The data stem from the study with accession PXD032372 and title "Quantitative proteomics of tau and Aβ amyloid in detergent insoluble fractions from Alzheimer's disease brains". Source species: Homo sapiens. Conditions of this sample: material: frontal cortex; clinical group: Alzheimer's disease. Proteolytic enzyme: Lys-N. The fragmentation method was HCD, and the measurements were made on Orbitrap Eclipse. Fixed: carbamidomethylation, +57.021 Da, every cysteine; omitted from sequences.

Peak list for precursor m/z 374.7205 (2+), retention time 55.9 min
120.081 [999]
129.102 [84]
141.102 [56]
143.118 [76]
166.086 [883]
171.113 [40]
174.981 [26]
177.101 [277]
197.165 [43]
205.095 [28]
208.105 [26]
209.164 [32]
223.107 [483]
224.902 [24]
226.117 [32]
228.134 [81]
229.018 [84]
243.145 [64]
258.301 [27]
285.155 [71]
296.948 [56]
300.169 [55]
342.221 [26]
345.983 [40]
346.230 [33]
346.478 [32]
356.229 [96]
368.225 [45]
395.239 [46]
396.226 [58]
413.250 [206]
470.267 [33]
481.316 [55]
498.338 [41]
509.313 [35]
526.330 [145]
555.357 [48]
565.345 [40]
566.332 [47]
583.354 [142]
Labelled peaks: y1 +F = 166.086, y2 +G = 223.107, b2 +KN = 243.145, b3 +I = 356.229, b4 +G = 413.250, b5 +L = 526.330, b6 +G = 583.354, y2-H2O = 205.095, b2-NH3 = 226.117, b4-H2O = 395.239, b4-NH3 = 396.226, b6-H2O = 565.345, b6-NH3 = 566.332, a5 = 498.338, a6 = 555.357, internal IG-CO = 143.118, internal IG = 171.113, internal NI = 228.134, internal NIG = 285.155, immonium F = 120.081
Ranking:
1) KNIGLGF 99%
Modifications: none
Molecular formula: C35H57N9O9
Monoisotopic mass: 747.4279 Da
Mass error: -2.0 ppm
Share of listed intensity explained: 77%
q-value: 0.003
Taxon: Homo sapiens
Precursor neutral mass: 747.426 Da
Order not shown by the fragments: K1-N2